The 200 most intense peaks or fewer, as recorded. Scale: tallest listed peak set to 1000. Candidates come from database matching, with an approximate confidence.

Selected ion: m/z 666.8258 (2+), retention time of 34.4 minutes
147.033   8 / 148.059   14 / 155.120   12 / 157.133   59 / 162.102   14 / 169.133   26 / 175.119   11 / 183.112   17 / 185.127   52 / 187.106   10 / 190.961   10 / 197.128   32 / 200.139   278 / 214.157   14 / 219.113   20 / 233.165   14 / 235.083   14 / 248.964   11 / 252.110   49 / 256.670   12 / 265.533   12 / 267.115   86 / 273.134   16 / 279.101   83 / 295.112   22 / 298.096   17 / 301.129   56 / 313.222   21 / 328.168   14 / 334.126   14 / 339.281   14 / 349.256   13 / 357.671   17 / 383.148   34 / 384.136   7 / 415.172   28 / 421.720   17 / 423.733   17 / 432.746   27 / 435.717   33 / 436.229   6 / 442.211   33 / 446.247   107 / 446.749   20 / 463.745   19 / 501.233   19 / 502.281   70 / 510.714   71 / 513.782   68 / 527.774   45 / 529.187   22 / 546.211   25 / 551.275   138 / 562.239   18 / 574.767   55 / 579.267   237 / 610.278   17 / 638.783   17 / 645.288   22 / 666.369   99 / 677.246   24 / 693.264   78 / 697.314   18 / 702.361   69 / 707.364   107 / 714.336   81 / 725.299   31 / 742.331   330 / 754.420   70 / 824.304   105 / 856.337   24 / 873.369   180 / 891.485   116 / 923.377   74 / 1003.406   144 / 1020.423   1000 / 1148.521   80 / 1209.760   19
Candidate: IAKPVMNHYME (0.99)
Modifications: none
Chemical formula: C59H93N15O16S2
Monoisotopic mass: 1331.6366 Da
Share of listed intensity explained: 71%
Cleavages seen: 10 of 10
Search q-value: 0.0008
Neutral mass: 1331.637 Da
Cleavage: one end was not made by the enzyme
Residues whose order the peaks leave open: none
Assigned peaks:
* 1020.42 = y(8)
* 742.33 = PVMNHY internal
* 200.14 = AK internal
* 579.27 = PVMNH internal
* 1003.41 = y(8)-NH3
* 891.49 = b(8)
* 446.25 = b(8)^2
* 824.30 = y(6)
* 267.12 = YM-CO internal
* 279.10 = y(2)
* 1148.52 = y(9)
* 693.26 = y(5)
* 923.38 = y(7)
* 510.71 = y(8)^2
* 754.42 = b(7)
* 157.13 = a(2)
* 301.13 = HY internal
* 574.77 = y(9)^2
* 185.13 = b(2)
* 252.11 = NH internal
* 527.77 = b(9)^2
* 383.15 = MNH internal
* 442.21 = PVMN internal
* 197.13 = PV internal
* 415.17 = NHY internal
* 169.13 = PV-CO internal
* 546.21 = MNHY internal
* 295.11 = YM internal
* 313.22 = b(3)
* 446.75 = b(8)^2+i
* 610.28 = y(10)^2
* 273.13 = HY-CO internal
* 328.17 = PVM internal
* 148.06 = y(1)

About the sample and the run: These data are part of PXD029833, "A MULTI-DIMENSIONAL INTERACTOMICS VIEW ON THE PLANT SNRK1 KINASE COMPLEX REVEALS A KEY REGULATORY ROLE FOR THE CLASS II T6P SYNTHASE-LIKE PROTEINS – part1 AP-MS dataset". organism=Arabidopsis thaliana. Cleavage enzyme: trypsin.